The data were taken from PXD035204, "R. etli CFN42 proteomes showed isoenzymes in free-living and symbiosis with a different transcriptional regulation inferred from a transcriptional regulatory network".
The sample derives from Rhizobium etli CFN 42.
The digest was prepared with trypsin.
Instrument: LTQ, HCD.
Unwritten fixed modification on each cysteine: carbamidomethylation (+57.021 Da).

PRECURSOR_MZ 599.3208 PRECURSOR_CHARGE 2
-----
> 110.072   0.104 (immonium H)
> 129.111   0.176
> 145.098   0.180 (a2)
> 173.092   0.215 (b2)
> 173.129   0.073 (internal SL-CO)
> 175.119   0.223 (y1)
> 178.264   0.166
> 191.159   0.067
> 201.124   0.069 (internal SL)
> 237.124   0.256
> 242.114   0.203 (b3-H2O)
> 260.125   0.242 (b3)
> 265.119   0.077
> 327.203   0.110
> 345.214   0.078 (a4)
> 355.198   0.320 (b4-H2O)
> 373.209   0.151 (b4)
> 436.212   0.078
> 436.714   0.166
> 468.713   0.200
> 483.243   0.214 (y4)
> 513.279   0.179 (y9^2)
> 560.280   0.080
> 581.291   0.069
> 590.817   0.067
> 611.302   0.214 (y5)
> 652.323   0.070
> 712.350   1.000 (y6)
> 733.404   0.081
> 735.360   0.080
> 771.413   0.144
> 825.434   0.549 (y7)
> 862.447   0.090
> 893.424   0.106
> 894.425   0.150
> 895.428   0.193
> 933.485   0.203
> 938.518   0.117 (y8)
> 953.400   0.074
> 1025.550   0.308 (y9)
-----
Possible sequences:
1) TASLITQGNHR: confident, 99%
Modifications: none | Theoretical neutral mass: 1196.6262 Da | Error: +0.7 ppm | Explained intensity: 62% | Backbone bonds with an ion: 7 of 10 | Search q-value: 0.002 | From protein: Hypothetical conserved protein (RHE_CH02924, Q2K645)